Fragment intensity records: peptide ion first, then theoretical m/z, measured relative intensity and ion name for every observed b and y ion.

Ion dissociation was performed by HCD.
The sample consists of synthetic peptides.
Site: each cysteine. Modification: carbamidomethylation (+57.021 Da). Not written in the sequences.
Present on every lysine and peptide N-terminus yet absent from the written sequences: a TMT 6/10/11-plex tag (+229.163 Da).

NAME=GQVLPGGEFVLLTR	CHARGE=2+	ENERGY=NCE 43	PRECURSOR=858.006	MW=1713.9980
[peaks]
175.1190 : 32 = y1
276.1666 : 5 = y2
287.1917 : 31 = b1
389.2507 : 5 = y3
415.2502 : 100 = b2
502.3347 : 8 = y4
514.3187 : 63 = b3
601.4032 : 4 = y5
627.4027 : 57 = b4
748.4716 : 11 = y6
781.4769 : 2 = b6
838.4984 : 4 = b7
934.5356 : 4 = y8
967.5410 : 23 = b8
991.5571 : 5 = y9
1088.6099 : 35 = y10
1114.6094 : 9 = b9
1201.6940 : 9 = y11
1213.6779 : 4 = b10
1300.7623 : 4 = y12
//

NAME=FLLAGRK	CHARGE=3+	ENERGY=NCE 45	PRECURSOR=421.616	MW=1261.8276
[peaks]
330.7213 : 2 = y4 2+
376.2757 : 31 = y1
377.2386 : 100 = b1
387.2634 : 3 = y5 2+
443.8054 : 3 = y6 2+
490.3227 : 70 = b2
603.4067 : 23 = b3
660.4354 : 3 = y4
674.4438 : 7 = b4
731.4653 : 5 = b5
773.5195 : 3 = y5
886.6036 : 2 = y6
//

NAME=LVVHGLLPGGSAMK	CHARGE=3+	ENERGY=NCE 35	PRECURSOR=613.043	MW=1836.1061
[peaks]
339.7286 : 20 = b4 2+
343.2543 : 2 = b1
368.2394 : 100 = b5 2+
376.2757 : 12 = y1
424.7814 : 54 = b6 2+
438.7442 : 35 = y7 2+
442.3227 : 6 = b2
481.3234 : 14 = b7 2+
495.2862 : 4 = y8 2+
507.3162 : 11 = y2
541.3911 : 14 = b3
578.3533 : 7 = y3
665.3854 : 4 = y4
678.4500 : 4 = b4
722.4068 : 6 = y5
735.4715 : 7 = b5
779.4283 : 14 = y6
848.5555 : 11 = b6
876.4811 : 48 = y7
961.6396 : 8 = b7
989.5651 : 2 = y8
//

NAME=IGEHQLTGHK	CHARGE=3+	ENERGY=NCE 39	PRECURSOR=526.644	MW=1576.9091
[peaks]
257.1710 : 26 = y2 2+
285.6817 : 12 = y3 2+
333.6923 : 35 = b4 2+
336.2055 : 11 = y4 2+
343.2543 : 7 = b1
376.2757 : 59 = y1
392.7476 : 7 = y5 2+
397.7216 : 100 = b5 2+
400.2757 : 5 = b2
454.2636 : 9 = b6 2+
504.7874 : 2 = b7 2+
513.3347 : 32 = y2
525.3063 : 4 = y7 2+
529.3184 : 70 = b3
533.2982 : 3 = b8 2+
570.3561 : 49 = y3
618.3383 : 3 = y9 2+
666.3773 : 67 = b4
671.4038 : 61 = y4
784.4879 : 23 = y5
794.4358 : 9 = b5
907.5199 : 4 = b6
1065.5890 : 2 = b8
//

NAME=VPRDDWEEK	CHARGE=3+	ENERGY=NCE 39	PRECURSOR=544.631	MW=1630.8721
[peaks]
291.6999 : 6 = b3 2+
329.2386 : 23 = b1
349.2133 : 18 = b4 2+
376.2757 : 21 = y1
406.7268 : 100 = b5 2+
499.7665 : 2 = b6 2+
505.3183 : 25 = y2
564.2878 : 7 = b7 2+
628.8091 : 4 = b8 2+
634.3609 : 15 = y3
652.3276 : 14 = y8 2+
697.4194 : 1 = b4
812.4464 : 3 = b5
820.4402 : 22 = y4
935.4672 : 2 = y5
1050.4941 : 1 = y6
//

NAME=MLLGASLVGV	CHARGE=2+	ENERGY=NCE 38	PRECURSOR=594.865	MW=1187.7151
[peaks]
118.0863 : 6 = y1
175.1077 : 16 = y2
274.1761 : 6 = y3
361.2107 : 9 = b1
474.2922 : 21 = y5
587.3788 : 38 = b3
644.4003 : 31 = b4
715.4349 : 43 = y8
802.4694 : 100 = b6
915.5535 : 24 = b7
1014.6219 : 3 = b8
1071.6433 : 2 = b9
//

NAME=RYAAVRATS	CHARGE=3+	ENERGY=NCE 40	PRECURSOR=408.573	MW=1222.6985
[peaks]
106.0499 : 33 = y1
193.6393 : 46 = b1 2+
207.0975 : 10 = y2
275.1710 : 5 = b2 2+
310.6895 : 10 = b3 2+
346.2081 : 100 = b4 2+
386.2713 : 12 = b1
395.7423 : 42 = b5 2+
434.2358 : 19 = y4
533.3042 : 62 = y5
604.3413 : 68 = y6
620.3718 : 6 = b3
675.3784 : 42 = y7
691.4089 : 22 = b4
790.4773 : 11 = b5
838.4418 : 12 = y8
//

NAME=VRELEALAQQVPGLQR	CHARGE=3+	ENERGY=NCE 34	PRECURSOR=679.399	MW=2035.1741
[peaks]
175.1190 : 11 = y1
243.1735 : 1 = b2 2+
285.6715 : 22 = y5 2+
303.1775 : 2 = y2
307.6948 : 4 = b3 2+
335.2057 : 2 = y6 2+
364.2368 : 1 = b4 2+
399.2350 : 1 = y7 2+
428.7581 : 13 = b5 2+
463.2643 : 1 = y8 2+
464.2767 : 16 = b6 2+
473.2831 : 6 = y4
520.8187 : 32 = b7 2+
556.3373 : 36 = b8 2+
570.3358 : 100 = y5
620.3666 : 40 = b9 2+
669.4042 : 21 = y6
684.3959 : 69 = b10 2+
733.9301 : 24 = b11 2+
797.4628 : 13 = y7
810.9672 : 1 = b13 2+
856.5090 : 2 = b5
925.5214 : 7 = y8
927.5461 : 4 = b6
931.5385 : 1 = b15 2+
996.5585 : 5 = y9
1040.6301 : 4 = b7
1111.6672 : 5 = b8
1180.6797 : 1 = y11
1239.7258 : 3 = b9
//

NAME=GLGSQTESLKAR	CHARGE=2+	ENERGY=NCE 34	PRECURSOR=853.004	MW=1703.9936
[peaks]
175.1190 : 83 = y1
246.1561 : 11 = y2
287.1917 : 100 = b1
400.2757 : 53 = b2
457.2972 : 42 = b3
544.3292 : 31 = b4
603.4139 : 15 = y3
653.3698 : 5 = y10 2+
672.3878 : 29 = b5
709.9119 : 9 = y11 2+
716.4980 : 6 = y4
730.4297 : 35 = b10 2+
765.9482 : 22 = b11 2+
773.4355 : 18 = b6
803.5300 : 60 = y5
902.4781 : 42 = b7
932.5726 : 18 = y6
989.5101 : 28 = b8
1033.6204 : 29 = y7
1102.5941 : 23 = b9
1161.6790 : 17 = y8
1248.7109 : 22 = y9
1305.7324 : 66 = y10
1418.8164 : 19 = y11
1459.8521 : 16 = b10
//

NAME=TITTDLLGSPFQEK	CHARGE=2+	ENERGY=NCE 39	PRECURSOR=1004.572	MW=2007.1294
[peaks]
331.2179 : 84 = b1
376.2757 : 69 = y1
444.3019 : 48 = b2
505.3183 : 34 = y2
545.3496 : 28 = b3
633.3769 : 21 = y3
646.3973 : 10 = b4
761.4243 : 100 = b5
780.4453 : 5 = y4
874.5083 : 36 = b6
877.4981 : 55 = y5
964.5301 : 12 = y6
987.5924 : 20 = b7
1021.5516 : 30 = y7
1044.6139 : 13 = b8
1131.6459 : 13 = b9
1134.6356 : 11 = y8
1247.7197 : 10 = y9
1362.7467 : 3 = y10
1375.7671 : 1 = b11
1463.7943 : 2 = y11
1564.8420 : 2 = y12
//

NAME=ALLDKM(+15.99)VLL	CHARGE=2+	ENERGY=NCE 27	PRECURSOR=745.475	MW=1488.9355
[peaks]
301.2073 : 17 = b1
414.2914 : 14 = b2
500.3338 : 8 = b5 2+
527.3754 : 8 = b3
573.8515 : 12 = b6 2+
623.3857 : 59 = b7 2+
642.4024 : 39 = b4
679.9277 : 100 = b8 2+
848.5477 : 19 = y5
963.5746 : 3 = y6
1076.6587 : 3 = y7
1189.7428 : 3 = y8
//